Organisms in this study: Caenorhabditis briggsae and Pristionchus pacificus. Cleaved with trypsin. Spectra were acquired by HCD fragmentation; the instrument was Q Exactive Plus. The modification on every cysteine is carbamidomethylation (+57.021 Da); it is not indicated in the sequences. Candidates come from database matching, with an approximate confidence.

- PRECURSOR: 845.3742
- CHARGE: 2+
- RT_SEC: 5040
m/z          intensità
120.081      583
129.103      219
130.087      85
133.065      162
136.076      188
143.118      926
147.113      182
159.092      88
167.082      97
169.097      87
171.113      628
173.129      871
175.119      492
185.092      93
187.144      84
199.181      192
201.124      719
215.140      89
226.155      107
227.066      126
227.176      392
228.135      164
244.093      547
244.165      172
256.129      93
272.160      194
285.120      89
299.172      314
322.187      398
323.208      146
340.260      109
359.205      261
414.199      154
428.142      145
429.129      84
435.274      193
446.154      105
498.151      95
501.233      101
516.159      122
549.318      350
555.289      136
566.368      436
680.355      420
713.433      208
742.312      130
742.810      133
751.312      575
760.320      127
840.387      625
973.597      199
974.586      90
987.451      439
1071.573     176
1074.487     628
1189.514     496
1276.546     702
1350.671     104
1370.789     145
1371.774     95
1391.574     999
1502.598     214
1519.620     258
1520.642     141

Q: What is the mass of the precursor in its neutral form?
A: Subtract 1.00728 from the m/z and multiply the result by 2: 1688.734 Da.

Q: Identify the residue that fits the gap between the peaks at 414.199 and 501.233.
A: Observed 87.034, residue mass 87.032, matched to serine (S).

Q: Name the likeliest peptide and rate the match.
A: AVQDSDSFCMNLFR (confidence 99%)

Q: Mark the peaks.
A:
120.081 → F immonium
143.118 → a2
171.113 → b2
175.119 → y1
228.135 → internal VQ
244.093 → internal QD
299.172 → b3
322.187 → y2
414.199 → b4
435.274 → y3
446.154 → internal QDSD
501.233 → b5
549.318 → y4
680.355 → y5
751.312 → y12-H2O^2
760.320 → y12^2
840.387 → y6
987.451 → y7
1074.487 → y8
1189.514 → y9
1276.546 → y10
1391.574 → y11
1502.598 → y12-NH3
1519.620 → y12

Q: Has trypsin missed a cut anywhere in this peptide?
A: None were missed.

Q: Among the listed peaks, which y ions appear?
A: y1, y2, y3, y4, y5, y6, y7, y8, y9, y10, y11 and y12.

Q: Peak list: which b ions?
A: b2, b3, b4 and b5.